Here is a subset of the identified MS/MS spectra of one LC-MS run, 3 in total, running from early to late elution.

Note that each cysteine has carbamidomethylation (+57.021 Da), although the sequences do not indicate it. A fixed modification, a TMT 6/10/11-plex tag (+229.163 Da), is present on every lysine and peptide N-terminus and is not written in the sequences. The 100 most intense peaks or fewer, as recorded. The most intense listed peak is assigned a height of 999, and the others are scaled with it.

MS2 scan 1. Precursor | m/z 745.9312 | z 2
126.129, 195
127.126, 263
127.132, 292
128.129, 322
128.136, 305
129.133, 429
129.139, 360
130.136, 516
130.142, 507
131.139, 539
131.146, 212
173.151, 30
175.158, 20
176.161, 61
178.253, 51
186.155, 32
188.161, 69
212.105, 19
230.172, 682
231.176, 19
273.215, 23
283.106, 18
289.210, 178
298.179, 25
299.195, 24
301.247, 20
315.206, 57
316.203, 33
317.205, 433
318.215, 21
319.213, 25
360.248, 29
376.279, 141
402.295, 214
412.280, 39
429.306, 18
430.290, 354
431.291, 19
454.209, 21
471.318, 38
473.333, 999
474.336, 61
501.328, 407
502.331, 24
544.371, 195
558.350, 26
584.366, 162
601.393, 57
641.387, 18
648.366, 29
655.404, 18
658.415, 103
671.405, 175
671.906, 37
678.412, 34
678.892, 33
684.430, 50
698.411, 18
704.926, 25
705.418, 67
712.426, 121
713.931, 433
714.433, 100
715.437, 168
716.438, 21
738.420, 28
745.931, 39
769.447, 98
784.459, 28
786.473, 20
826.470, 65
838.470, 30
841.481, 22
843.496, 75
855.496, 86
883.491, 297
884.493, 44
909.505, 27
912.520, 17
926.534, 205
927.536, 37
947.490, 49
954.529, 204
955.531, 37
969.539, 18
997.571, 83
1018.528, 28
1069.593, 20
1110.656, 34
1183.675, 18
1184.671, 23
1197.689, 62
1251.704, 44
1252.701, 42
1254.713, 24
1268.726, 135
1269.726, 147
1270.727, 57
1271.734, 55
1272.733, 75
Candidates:
* SLAM[+15.9949]QGNAPK (0.99)
Bond coverage: 9 of 9; Observed mass: 1489.848 Da; Order not fixed by the main ion series: none
Ion assignments: y1 = 376.279, y2 = 473.333, y3 = 544.371, y4 = 658.415, y5 = 715.437, y6 = 843.496, b1 = 317.205, b2 = 430.290, b3 = 501.328, b4 = 648.366, b7 = 947.490, b8 = 1018.528, y4-NH3 = 641.387, y5-NH3 = 698.411, y6-NH3 = 826.470, y7-CH4SO = 926.534, y8-CH4SO = 997.571, y9-CH4SO = 1110.656, b2-H2O = 412.280, b4-CH4SO = 584.366, b5-CH4SO = 712.426, b6-CH4SO = 769.447, b7-CH4SO = 883.491, b8-CH4SO = 954.529, a1 = 289.210, a2 = 402.295, precursor-CH4SO 2+ = 713.931, precursor 2+ = 745.931, tag ion = 230.172, reporter ion = 126.129, reporter ion = 127.126, reporter ion = 127.132, reporter ion = 128.129, reporter ion = 128.136, reporter ion = 129.133, reporter ion = 129.139, reporter ion = 130.136, reporter ion = 130.142, reporter ion = 131.139, reporter ion = 131.146, tag ion 13C = 231.176, b2 13C = 431.291, y2 13C = 474.336, b3 13C = 502.331, precursor-CH4SO 2+ 13C = 714.433, y5 13C = 716.438, b7-CH4SO 13C = 884.493, y7-CH4SO 13C = 927.536, b8-CH4SO 13C = 955.531

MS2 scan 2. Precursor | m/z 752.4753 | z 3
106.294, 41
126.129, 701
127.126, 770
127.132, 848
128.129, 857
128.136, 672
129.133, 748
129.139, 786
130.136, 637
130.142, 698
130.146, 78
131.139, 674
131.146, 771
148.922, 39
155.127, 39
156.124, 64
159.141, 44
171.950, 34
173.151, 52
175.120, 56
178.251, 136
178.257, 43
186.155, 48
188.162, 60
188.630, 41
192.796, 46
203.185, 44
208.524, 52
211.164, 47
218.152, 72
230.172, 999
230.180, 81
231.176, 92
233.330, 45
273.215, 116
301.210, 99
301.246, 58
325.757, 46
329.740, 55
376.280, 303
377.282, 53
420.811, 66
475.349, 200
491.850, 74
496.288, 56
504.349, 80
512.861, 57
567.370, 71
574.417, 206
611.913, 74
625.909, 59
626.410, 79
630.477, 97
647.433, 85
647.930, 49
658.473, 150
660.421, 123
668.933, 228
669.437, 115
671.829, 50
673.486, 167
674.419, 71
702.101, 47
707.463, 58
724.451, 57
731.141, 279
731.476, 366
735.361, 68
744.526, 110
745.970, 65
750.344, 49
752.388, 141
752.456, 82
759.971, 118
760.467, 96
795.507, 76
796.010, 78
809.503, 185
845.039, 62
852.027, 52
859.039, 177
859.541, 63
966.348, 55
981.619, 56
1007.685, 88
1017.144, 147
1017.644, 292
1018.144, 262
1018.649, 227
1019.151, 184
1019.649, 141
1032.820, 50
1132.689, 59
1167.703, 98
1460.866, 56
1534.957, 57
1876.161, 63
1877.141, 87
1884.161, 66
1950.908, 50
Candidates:
* AKPLRPENM[+15.9949]AVVVK (0.98)
Bond coverage: 9 of 13; Observed mass: 2254.404 Da; Order not fixed by the main ion series: P3-R5, P6-E7, N8-M9
Ion assignments: y1 = 376.280, y2 = 475.349, y3 = 574.417, y4 = 673.486, y5 = 744.526, b1 = 301.210, b2 = 658.473, b2 2+ = 329.740, b5 2+ = 512.861, b7 2+ = 625.909, y9-CH4SO = 1167.703, b5-NH3 = 1007.685, b5-NH3 2+ = 504.349, b8-NH3 2+ = 674.419, a1 = 273.215, a2 = 630.477, precursor-CH4SO 3+ = 731.141, tag ion = 230.172, reporter ion = 126.129, reporter ion = 127.126, reporter ion = 127.132, reporter ion = 128.129, reporter ion = 128.136, reporter ion = 129.133, reporter ion = 129.139, reporter ion = 130.136, reporter ion = 130.142, reporter ion = 130.146, reporter ion = 131.139, reporter ion = 131.146, tag ion 13C = 231.176, y1 13C = 377.282, b7 2+ 13C = 626.410, precursor-CH4SO 3+ 13C = 731.476

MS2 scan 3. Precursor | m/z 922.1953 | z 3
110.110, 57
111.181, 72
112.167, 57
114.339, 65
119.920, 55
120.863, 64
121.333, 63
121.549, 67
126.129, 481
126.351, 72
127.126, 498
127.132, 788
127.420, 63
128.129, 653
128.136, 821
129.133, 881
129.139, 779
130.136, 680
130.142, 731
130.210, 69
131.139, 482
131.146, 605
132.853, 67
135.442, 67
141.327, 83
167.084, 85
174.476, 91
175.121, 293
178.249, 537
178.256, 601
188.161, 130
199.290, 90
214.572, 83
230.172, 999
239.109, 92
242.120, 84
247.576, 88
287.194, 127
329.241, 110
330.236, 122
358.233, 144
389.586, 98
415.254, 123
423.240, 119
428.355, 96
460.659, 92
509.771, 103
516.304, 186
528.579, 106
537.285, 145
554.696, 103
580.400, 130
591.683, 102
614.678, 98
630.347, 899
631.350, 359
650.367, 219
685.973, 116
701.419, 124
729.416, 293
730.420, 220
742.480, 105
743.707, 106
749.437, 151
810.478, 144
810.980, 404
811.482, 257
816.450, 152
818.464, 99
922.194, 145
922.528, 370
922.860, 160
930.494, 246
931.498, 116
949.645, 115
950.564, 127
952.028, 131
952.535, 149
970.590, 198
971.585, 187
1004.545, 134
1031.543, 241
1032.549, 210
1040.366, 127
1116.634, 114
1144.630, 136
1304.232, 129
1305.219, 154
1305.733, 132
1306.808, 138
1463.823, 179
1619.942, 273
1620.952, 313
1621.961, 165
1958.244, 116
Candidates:
* GAGTNVSGGTIPSEKSIVINFTR as its M+1 isotope (0.99)
Bond coverage: 16 of 22; Observed mass: 2763.564 Da (M+1 peak); Order not fixed by the main ion series: P12-E14, K15-I17, F21-T22
Ion assignments: y1 = 175.121, y3 = 423.240, y4 = 537.285, y5 = 650.367, y6 = 749.437, y9 = 1306.808, y12 = 1619.942, y12 2+ = 810.478, b1 = 287.194, b2 = 358.233, b3 = 415.254, b4 = 516.304, b5 = 630.347, b6 = 729.416, b7 = 816.450, b9 = 930.494, b10 = 1031.543, b11 = 1144.630, a2 = 330.236, a6 = 701.419, a11 = 1116.634, tag ion = 230.172, reporter ion = 126.129, reporter ion = 127.126, reporter ion = 127.132, reporter ion = 128.129, reporter ion = 128.136, reporter ion = 129.133, reporter ion = 129.139, reporter ion = 130.136, reporter ion = 130.142, reporter ion = 131.139, reporter ion = 131.146, b5 13C = 631.350, b6 13C = 730.420, y12 2+ 13C = 810.980, y12 2+ 13C2 = 811.482, b9 13C = 931.498, b10 13C = 1032.549, y12 13C = 1620.952, y12 13C2 = 1621.961

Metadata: The sample comes from Desulfitobacterium hafniense DCB-2. Conditions of this sample: strain: DCB-2; material: cells; extract: OFF-Gel peptide fraction; fraction: 12. Digestion was done with trypsin. These are HCD spectra acquired on Orbitrap Fusion Lumos.